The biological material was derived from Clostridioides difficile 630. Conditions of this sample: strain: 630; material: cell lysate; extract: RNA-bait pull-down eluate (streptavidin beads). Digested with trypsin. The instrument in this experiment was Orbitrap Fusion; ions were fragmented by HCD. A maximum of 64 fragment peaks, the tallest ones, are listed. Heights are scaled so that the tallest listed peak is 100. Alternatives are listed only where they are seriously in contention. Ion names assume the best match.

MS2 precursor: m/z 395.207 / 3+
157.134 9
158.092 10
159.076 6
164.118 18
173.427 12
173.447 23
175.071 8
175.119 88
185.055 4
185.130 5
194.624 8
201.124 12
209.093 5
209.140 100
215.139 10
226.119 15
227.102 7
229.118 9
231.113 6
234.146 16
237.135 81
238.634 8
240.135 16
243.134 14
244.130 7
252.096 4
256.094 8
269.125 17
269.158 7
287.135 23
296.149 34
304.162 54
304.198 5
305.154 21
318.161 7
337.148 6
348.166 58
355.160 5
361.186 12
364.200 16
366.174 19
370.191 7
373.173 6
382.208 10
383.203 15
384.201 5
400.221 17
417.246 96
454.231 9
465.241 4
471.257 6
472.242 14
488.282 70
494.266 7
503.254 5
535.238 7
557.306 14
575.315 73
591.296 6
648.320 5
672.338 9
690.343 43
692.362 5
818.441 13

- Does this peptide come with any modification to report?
  No, none to report.

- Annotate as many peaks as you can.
  175.119 = y1 +R, 304.162 = y2 +E, 417.246 = y3 +L, 488.282 = y4 +A, 575.315 = y5 +S, 690.343 = y6 +D, 818.441 = y7 +K, 237.135 = b2 +HV, 366.174 = b3 +E, 305.154 = b5^2 +KD, 158.092 = y1-NH3, 287.135 = y2-NH3, 400.221 = y3-NH3, 471.257 = y4-NH3, 557.306 = y5-H2O, 672.338 = y6-H2O, 465.241 = y8-H2O^2, 348.166 = b3-H2O, 238.634 = b4-H2O^2, 296.149 = b5-H2O^2, 209.140 = a2, 157.134 = internal AL-CO, 159.076 = internal SA, 185.130 = internal AL, 201.124 = internal VE-CO, 215.139 = internal LE-CO, 229.118 = internal VE, 243.134 = internal LE, 244.130 = internal KD, 355.160 = internal EKD-H2O, 373.173 = internal EKD, 472.242 = internal VEKD

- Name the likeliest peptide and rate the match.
  HVEKDSALER (99%)